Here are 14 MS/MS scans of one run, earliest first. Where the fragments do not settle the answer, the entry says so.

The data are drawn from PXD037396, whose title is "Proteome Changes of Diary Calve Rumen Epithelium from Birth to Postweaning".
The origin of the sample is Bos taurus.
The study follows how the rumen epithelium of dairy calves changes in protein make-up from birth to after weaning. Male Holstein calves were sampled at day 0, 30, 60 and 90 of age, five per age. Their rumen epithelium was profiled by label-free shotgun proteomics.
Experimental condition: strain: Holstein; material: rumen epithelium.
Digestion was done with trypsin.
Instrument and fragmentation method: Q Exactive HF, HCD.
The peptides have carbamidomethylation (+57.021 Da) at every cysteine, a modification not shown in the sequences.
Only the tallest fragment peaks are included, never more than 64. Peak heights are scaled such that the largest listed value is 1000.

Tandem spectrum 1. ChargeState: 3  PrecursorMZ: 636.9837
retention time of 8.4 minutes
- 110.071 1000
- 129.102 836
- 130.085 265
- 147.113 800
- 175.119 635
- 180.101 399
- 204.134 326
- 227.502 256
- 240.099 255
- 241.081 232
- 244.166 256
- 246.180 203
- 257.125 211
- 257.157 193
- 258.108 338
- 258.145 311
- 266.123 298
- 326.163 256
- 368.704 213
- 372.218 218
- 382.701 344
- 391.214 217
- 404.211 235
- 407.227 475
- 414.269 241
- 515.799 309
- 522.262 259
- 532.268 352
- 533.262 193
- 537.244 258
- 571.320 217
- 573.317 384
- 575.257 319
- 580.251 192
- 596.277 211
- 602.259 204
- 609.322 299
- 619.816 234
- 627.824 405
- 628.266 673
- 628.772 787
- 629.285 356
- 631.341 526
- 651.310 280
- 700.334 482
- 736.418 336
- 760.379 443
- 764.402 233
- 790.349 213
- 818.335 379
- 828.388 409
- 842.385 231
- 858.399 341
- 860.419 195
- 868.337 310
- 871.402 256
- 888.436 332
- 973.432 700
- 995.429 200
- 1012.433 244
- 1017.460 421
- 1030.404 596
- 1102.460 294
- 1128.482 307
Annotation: y1 (147.113) | y3 (404.211) | y4 (532.268) | y5 (631.341) | y6 (760.379) | y7 (888.436) | y8 (1017.460) | b2 (257.157) | b5 (651.310) | b5^2 (326.163) | b6 (764.402) | b6^2 (382.701) | y1-H2O (129.102) | y1-NH3 (130.085) | y2-H2O (258.145) | y7-NH3 (871.402) | immonium H (110.071)
Suggested sequence: KQHQELQEQEVQQQ[+0.9840]K
Confidence: about even, 60%
Next best: KQHQELQEQEVQQ[+0.9840]QK, less likely, 35%
The peaks do not settle the modification site.

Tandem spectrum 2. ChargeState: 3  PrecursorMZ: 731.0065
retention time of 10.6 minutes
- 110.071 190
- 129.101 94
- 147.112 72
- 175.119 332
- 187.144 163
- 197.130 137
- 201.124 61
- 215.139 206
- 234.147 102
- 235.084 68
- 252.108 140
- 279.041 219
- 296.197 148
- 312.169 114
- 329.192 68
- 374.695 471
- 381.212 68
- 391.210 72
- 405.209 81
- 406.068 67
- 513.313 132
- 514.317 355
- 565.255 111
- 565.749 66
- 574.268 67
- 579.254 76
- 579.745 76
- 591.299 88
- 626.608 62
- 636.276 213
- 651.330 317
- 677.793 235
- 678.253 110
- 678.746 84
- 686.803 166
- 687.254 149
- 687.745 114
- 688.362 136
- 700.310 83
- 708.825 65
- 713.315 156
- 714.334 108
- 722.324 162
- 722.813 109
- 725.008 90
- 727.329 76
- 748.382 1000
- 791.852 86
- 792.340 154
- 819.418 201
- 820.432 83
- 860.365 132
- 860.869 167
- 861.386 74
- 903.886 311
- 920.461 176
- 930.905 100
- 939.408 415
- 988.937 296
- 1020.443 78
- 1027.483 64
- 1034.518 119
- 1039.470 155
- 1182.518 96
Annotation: y1 (175.119) | y6 (651.330) | y7 (748.382) | y7^2 (374.695) | y8 (819.418) | y9 (920.461) | y10 (1034.518) | y13^2 (727.329) | y14^2 (791.852) | y15^2 (860.365) | y16^2 (903.886) | y17^2 (939.408) | y17^3 (626.608) | y18^2 (988.937) | y19^2 (1039.470) | b2 (215.139) | b9 (1020.443) | b10^2 (579.254) | b11^2 (636.276) | b12^2 (686.803) | b13^2 (722.324) | y17-NH3^2 (930.905) | b2-H2O (197.130) | b3-H2O (296.197) | b12-H2O^2 (677.793) | b13-H2O^2 (713.315) | a2 (187.144) | prec-H2O^3 (725.008) | TV internal (201.124) | HN internal (252.108) | PPGQGH internal (574.268) | immonium H (110.071) | y15^2 isotope (860.869)
Suggested sequence: LTVASHEEMHNTAPPGQGHR with a sodium ion in place of a proton (+21.982 Da) (unlocalised)
Confidence: highly likely, 90%

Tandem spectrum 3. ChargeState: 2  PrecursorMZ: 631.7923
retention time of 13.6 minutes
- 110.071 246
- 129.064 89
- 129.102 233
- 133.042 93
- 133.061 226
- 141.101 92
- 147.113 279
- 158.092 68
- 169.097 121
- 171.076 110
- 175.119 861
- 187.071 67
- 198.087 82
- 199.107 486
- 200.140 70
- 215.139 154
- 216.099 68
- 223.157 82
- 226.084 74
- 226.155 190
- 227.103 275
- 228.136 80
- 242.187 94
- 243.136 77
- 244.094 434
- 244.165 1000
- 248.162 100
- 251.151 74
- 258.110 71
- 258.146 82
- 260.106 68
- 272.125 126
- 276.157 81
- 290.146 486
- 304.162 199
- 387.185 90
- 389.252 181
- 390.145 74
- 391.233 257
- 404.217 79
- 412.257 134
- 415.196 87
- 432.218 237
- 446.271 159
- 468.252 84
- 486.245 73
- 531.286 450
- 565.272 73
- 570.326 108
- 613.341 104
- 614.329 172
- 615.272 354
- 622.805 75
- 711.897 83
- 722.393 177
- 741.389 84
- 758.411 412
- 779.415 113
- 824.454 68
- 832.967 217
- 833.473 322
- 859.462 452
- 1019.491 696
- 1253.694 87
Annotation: y1 (175.119) | y2 (304.162) | y3 (432.218) | y4 (531.286) | y6 (758.411) | y7 (859.462) | y8 (1019.491) | b2 (244.094) | y1-NH3 (158.092) | y3-NH3 (415.196) | y6-NH3 (741.389) | y9-H2O^2 (565.272) | b2-H2O (226.084) | a2 (216.099) | QCT internal (390.145) | immonium C(cam) (133.042)
Suggested sequence: N[+0.9840]QCTQVVQER
Confidence: more likely than not, 70%
Next best: NQ[+0.9840]CTQVVQER, less likely, 30%
The peaks do not settle the modification site.

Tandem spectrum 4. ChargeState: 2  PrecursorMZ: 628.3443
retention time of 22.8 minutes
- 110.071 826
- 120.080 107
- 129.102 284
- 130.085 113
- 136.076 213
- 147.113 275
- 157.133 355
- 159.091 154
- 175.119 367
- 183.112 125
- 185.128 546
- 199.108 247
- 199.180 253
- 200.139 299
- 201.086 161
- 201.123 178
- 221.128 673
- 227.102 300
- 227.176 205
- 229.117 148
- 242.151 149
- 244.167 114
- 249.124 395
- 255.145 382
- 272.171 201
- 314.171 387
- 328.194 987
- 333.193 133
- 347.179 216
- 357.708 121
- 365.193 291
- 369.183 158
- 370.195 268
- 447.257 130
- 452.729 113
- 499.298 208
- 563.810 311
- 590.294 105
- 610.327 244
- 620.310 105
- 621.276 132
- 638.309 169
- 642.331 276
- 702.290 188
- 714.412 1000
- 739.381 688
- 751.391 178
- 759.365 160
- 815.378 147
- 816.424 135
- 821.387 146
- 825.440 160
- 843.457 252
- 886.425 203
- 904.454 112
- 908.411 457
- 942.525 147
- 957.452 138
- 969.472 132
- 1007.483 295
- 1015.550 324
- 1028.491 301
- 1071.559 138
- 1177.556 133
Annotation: y1 (147.113) | y4 (447.257) | y7 (714.412) | y7^2 (357.708) | y8 (843.457) | y9 (942.525) | y10 (1071.559) | b2 (185.128) | b3 (314.171) | y1-H2O (129.102) | y1-NH3 (130.085) | y8-H2O (825.440) | a2 (157.133)
Suggested sequence: LAEVEPGLTAQK
Confidence: almost certain, 98%
Molecular formula: C55H94N14O19
Mass error: -6.3 ppm

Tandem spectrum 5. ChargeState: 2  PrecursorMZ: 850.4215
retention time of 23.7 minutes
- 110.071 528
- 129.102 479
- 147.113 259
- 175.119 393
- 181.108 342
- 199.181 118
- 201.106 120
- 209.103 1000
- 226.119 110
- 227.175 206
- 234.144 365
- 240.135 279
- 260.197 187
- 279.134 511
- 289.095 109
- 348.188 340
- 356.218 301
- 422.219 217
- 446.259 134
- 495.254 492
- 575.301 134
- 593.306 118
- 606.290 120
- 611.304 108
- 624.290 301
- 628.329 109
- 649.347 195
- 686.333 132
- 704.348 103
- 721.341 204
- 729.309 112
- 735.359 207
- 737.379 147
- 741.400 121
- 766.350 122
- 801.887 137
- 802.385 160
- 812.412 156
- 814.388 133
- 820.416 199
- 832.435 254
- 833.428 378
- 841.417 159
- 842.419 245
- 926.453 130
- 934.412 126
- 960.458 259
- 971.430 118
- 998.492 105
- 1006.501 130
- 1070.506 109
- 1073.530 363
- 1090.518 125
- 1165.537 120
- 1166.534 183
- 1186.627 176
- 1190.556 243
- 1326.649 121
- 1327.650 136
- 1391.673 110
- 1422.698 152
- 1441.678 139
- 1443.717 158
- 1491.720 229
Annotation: y1 (147.113) | y2 (234.144) | y11 (1326.649) | y12 (1441.678) | y12^2 (721.341) | b8 (1006.501) | y1-H2O (129.102) | b2-H2O (240.135) | b6-NH3 (729.309) | prec-NH3^2 (841.417) | y11 isotope (1327.650)
Suggested sequence: EKDIEMFLESSRSK as its M+1 isotope
Confidence: less likely, 30%

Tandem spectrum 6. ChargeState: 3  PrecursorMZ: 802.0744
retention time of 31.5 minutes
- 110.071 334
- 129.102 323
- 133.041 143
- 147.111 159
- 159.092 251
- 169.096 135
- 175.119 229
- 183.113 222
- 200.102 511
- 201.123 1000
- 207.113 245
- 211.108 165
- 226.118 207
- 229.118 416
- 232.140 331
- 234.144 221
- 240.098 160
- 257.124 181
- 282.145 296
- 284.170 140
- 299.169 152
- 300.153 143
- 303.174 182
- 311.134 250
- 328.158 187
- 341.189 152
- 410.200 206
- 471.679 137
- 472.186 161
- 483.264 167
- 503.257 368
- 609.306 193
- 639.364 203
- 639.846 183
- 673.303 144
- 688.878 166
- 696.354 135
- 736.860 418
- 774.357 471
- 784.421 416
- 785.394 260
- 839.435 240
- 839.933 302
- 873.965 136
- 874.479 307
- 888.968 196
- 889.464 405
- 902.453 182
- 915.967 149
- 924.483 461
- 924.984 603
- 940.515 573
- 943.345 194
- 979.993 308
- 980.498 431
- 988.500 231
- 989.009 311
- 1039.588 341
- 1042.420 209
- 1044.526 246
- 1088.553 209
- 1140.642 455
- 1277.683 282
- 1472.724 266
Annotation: y1 (147.111) | y2 (284.170) | y3 (341.189) | y5 (483.264) | y8 (784.421) | y10 (940.515) | y11 (1039.588) | y12 (1140.642) | y13 (1277.683) | y13^2 (639.364) | y14^2 (688.878) | y17^2 (839.435) | y18^2 (888.968) | y19^2 (924.483) | y20^2 (989.009) | y22^2 (1088.553) | b2 (229.118) | b3 (300.153) | y1-H2O (129.102) | y19-NH3^2 (915.967) | y20-H2O^2 (979.993) | y20-NH3^2 (980.498) | y21-NH3^2 (1044.526) | b2-H2O (211.108) | b3-H2O (282.145) | b4-H2O (410.200) | b20-NH3^2 (988.500) | a2 (201.123) | AQ internal (200.102) | VAQ internal (299.169) | immonium H (110.071) | y17^2 isotope (839.933) | y18^2 isotope (889.464) | y19^2 isotope (924.984)
Suggested sequence: EVAQQ[+0.9840]AVDADVHTVGVSTLAAGHK
Confidence: about even, 60%
Next best: EVAQQAVDADVHTVGVSTLAAGHK as its M+1 isotope, less likely, 30%
Either deamidation, or the instrument picked a heavier isotope.

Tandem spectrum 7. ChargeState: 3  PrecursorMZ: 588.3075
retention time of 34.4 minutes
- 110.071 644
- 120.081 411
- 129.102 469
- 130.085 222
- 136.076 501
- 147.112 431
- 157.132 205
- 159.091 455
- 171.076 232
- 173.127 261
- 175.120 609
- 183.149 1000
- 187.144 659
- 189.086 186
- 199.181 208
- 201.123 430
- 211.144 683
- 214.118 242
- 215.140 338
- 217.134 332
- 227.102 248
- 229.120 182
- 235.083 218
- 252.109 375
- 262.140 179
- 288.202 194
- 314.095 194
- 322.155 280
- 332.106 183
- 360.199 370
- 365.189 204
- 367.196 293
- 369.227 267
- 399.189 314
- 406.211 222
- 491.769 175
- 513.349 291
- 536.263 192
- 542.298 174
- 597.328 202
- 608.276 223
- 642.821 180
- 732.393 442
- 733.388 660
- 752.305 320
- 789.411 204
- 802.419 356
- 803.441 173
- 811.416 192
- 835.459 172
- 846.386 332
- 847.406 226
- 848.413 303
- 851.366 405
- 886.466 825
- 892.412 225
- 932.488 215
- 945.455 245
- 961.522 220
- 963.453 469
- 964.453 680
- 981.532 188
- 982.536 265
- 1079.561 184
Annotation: y1 (175.120) | y5 (608.276) | y7 (846.386) | y8 (945.455) | y11^2 (642.821) | b2 (252.109) | b3 (365.189) | b2-NH3 (235.083) | immonium H (110.071)
Suggested sequence: NHLLPEIVTHMQSSR as its M+1 isotope
Confidence: more likely than not, 80%

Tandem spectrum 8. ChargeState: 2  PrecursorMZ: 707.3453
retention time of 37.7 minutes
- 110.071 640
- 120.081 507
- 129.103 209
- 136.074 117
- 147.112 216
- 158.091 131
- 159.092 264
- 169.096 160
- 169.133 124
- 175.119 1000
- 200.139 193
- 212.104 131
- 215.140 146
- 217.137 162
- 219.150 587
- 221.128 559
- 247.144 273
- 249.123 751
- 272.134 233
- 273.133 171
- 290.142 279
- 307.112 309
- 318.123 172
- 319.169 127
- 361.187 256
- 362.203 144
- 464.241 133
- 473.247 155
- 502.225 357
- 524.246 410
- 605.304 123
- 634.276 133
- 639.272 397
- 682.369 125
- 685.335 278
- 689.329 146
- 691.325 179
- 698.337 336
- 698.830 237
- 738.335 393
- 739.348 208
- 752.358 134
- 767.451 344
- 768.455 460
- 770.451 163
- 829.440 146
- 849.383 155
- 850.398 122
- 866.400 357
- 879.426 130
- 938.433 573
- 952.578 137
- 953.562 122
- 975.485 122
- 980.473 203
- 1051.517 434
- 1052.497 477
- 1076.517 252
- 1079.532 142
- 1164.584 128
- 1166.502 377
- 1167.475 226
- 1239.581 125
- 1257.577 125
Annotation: y1 (175.119) | y3 (319.169) | y6 (634.276) | y9 (975.485) | y10 (1076.517) | b12 (1239.581) | y1-NH3 (158.091) | prec-H2O^2 (698.337) | prec-NH3^2 (698.830) | immonium H (110.071)
Suggested sequence: HTVTELVAEDGSR
Confidence: about even, 45%

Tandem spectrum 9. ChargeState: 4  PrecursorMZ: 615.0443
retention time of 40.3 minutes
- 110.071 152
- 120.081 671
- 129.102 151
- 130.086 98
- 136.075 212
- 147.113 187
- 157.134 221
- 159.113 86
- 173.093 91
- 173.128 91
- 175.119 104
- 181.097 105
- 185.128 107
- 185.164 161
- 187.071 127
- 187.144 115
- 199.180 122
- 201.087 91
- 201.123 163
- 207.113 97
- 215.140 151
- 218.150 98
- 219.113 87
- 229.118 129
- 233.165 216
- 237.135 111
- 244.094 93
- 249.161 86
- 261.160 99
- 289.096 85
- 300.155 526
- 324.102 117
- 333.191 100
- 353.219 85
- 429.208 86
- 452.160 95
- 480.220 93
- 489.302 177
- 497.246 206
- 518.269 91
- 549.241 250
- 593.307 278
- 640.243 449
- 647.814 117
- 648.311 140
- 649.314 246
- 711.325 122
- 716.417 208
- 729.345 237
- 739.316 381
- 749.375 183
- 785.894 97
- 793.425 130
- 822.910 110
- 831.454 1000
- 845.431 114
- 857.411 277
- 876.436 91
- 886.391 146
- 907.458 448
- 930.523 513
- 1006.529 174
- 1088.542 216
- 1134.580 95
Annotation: y1 (147.113) | y2 (333.191) | y4 (593.307) | y7 (907.458) | y8 (1006.529) | y9 (1134.580) | y10^2 (647.814) | y11^2 (729.345) | y12^2 (785.894) | b2 (237.135) | b5 (480.220) | b6 (640.243) | b7 (739.316) | b8 (886.391) | y1-H2O (129.102) | y1-NH3 (130.086) | a7 (711.325) | GEG internal (244.094) | YCQ internal (452.160) | immonium H (110.071) | immonium F (120.081) | immonium Y (136.075) | y10^2 isotope (648.311)
Suggested sequence: HVGEGCVFIYCQVGEKPYWK as its M+1 isotope
Confidence: almost certain, 99%
Molecular formula: C113H162N28O30S2

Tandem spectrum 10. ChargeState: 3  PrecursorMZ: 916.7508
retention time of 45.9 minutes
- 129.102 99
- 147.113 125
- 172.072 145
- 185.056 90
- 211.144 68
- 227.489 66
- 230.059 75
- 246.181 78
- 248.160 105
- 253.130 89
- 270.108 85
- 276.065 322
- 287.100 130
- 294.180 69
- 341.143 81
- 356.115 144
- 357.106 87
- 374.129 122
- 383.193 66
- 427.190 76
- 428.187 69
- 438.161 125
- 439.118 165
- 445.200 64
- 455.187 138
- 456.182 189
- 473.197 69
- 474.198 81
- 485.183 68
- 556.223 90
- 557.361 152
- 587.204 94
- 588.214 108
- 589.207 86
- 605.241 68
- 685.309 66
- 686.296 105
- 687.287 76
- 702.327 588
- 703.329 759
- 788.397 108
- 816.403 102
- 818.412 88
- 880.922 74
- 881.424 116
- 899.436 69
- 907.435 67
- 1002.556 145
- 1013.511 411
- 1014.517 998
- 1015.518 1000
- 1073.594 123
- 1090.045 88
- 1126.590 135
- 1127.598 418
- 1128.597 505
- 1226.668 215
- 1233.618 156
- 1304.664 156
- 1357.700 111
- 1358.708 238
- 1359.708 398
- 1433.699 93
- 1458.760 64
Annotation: y1 (147.113) | y2 (248.160) | y5 (557.361) | y9 (1015.518) | y19^2 (1090.045) | b2 (276.065) | y1-H2O (129.102) | y10-NH3 (1126.590)
Suggested sequence: CDYMDEVTYGELEKEEAQ[+0.9840]PIVTK
Confidence: about even, 40%
Next best: CDYMDEVTYGELEKEEAQPIVTK as its M+1 isotope, less likely, 15%
Either deamidation, or the instrument picked a heavier isotope.

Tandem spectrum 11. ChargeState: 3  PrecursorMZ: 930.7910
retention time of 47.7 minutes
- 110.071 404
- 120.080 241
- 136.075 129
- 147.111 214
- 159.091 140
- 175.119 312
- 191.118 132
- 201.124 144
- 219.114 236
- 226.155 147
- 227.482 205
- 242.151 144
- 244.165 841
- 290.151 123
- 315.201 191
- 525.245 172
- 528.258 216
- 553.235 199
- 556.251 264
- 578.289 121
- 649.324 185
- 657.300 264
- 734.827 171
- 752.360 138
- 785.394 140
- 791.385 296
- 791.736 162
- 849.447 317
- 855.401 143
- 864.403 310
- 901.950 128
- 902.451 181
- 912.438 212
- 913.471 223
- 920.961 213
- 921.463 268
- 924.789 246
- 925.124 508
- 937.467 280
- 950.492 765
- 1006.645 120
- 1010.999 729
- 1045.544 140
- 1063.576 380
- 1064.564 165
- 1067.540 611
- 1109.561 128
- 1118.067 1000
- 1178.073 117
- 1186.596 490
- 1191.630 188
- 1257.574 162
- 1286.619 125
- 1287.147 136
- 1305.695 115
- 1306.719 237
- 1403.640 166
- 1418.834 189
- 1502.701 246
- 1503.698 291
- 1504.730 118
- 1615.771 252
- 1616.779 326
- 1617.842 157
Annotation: none made
Suggested sequence: unidentified

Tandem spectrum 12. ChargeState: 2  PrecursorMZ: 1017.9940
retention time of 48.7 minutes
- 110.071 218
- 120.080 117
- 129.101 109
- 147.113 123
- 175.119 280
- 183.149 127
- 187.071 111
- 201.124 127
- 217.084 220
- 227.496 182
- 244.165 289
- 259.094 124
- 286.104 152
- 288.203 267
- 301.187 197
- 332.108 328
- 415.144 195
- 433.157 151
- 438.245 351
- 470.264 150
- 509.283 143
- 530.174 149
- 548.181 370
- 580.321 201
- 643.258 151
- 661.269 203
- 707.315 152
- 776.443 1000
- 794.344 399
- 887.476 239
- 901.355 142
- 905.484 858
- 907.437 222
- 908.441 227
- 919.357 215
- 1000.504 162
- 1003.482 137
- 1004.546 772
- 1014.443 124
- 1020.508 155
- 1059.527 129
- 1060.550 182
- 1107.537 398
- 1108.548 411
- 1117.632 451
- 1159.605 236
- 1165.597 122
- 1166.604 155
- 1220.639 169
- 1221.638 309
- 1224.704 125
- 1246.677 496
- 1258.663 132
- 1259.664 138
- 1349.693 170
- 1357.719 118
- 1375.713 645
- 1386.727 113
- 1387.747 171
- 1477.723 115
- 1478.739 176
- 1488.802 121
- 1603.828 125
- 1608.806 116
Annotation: y1 (175.119) | y2 (288.203) | y6 (707.315) | y7 (794.344) | y8 (907.437) | y9 (1020.508) | y10 (1107.537) | y11 (1220.639) | y13 (1477.723) | b2 (187.071) | y9-NH3 (1003.482) | y8 isotope (908.441) | y10 isotope (1108.548) | y11 isotope (1221.638)
Suggested sequence: GELGAEEQLSLISGCSDLR as its M+1 isotope
Confidence: almost certain, 98%
Molecular formula: C83H140N24O33S

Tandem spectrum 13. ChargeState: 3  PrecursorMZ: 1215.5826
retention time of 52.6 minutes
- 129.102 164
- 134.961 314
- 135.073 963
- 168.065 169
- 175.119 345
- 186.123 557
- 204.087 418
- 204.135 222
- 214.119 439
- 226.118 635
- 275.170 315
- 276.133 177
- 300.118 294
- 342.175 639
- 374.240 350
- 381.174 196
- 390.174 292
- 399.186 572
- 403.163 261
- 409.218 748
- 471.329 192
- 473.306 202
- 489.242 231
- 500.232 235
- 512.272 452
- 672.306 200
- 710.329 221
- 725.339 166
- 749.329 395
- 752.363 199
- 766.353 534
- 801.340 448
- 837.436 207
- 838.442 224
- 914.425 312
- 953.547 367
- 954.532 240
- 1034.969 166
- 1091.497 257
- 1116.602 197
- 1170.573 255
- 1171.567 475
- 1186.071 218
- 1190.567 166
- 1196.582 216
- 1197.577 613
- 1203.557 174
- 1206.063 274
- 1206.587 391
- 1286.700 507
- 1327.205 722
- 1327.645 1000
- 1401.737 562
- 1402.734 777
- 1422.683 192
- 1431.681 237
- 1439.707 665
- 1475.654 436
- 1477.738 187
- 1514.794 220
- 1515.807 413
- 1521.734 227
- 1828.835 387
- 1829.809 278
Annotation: y2 (204.135) | y3 (275.170) | y4 (374.240) | y5 (473.306) | y14 (1477.738) | y22^2 (1186.071) | y25^2 (1327.645) | y28^2 (1521.734) | b2 (214.119) | b3 (342.175) | b4 (489.242) | b6 (766.353) | y1-H2O (129.102) | y27-NH3^2 (1431.681) | b6-NH3 (749.329) | a2 (186.123) | QFN internal (390.174) | PSVTD internal (500.232)
Suggested sequence: NVQFNYPQPSVTDVTQN[+0.9840]SFHNYFGGSEIVVAGK
Confidence: about even, 60%
Next best: NVQFNYPQPSVTDVTQ[+0.9840]NSFHNYFGGSEIVVAGK, less likely, 15%; NVQFNYPQPSVTDVTQNSFHN[+0.9840]YFGGSEIVVAGK, less likely, 5%
The peaks do not settle the modification site.

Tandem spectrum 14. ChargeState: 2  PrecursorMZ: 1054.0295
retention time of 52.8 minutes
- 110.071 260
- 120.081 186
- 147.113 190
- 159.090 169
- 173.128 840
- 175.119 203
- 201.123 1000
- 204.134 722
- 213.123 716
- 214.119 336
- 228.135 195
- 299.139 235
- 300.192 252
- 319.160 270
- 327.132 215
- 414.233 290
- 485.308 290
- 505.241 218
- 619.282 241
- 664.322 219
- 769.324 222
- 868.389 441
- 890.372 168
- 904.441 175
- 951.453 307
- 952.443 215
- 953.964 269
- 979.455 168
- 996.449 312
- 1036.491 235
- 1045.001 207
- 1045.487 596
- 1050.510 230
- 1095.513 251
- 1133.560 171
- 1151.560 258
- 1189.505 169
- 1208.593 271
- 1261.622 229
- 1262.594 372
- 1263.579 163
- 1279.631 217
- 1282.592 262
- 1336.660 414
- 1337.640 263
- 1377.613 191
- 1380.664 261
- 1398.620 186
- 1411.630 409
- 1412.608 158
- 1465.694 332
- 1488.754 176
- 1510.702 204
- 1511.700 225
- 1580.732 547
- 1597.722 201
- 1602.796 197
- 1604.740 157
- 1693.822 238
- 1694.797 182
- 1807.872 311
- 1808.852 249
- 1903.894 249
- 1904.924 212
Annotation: none made
Suggested sequence: not identified